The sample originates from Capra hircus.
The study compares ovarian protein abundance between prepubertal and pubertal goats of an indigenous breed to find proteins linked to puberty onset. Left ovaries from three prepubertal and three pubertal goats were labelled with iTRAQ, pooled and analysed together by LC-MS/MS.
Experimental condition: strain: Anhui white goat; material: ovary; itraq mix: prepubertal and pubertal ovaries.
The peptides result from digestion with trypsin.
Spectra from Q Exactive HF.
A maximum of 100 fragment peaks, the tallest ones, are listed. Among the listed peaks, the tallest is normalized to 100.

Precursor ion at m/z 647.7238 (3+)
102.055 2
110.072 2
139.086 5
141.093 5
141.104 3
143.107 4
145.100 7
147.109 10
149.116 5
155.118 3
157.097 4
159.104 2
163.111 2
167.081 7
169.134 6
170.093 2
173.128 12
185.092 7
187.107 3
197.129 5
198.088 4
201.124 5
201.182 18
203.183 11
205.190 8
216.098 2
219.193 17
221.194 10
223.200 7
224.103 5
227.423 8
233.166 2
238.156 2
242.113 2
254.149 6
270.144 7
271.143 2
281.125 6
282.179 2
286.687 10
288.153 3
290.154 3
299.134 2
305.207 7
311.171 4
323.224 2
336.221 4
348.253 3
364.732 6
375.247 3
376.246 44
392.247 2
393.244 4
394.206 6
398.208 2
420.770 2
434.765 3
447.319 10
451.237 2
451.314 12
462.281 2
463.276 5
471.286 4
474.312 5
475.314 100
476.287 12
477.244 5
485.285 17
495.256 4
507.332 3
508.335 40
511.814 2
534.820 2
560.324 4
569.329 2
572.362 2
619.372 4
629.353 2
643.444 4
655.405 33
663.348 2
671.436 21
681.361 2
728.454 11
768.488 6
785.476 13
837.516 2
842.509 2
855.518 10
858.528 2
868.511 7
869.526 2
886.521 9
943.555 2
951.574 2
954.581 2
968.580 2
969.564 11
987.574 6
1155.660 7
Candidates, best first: {"(+304.21)-AVPVGGTTVSLFGK(+304.21)": 0.99}
Modifications: an iTRAQ 8-plex tag on the N-terminus and an iTRAQ 8-plex tag on K14 | Formula: C75[13C]14H149N21[15N]2O24 | Monoisotopic mass: 1940.1556 Da | Error: -3.1 ppm | Explained intensity: 57% | Bond coverage: 13 of 13 | Observed mass: 1940.150 Da | Order not shown by the fragments: none
Peak assignments: 475.314 -> b2, 376.246 -> b1, 508.335 -> y2, 655.405 -> y3, 671.436 -> b4, 785.476 -> b6, 173.128 -> internal TV-CO, 451.314 -> y1, 969.564 -> b8-H2O, 728.454 -> b5, 447.319 -> a2, 855.518 -> y5, 886.521 -> b7, 305.207 -> cleaved tag, 1155.660 -> b10-H2O, 868.511 -> b7-H2O, 270.144 -> internal TVS-H2O, 254.149 -> internal PVG, 768.488 -> y4, 987.574 -> b8, 201.124 -> internal TV, 157.097 -> internal VG, 643.444 -> a4, 198.088 -> internal GGT-H2O, 311.171 -> internal PVGG, 187.107 -> internal VS, 288.153 -> internal TVS, 348.253 -> a1, 954.581 -> y6, 572.362 -> b3, 216.098 -> internal GGT, 858.528 -> a7, 837.516 -> y5-H2O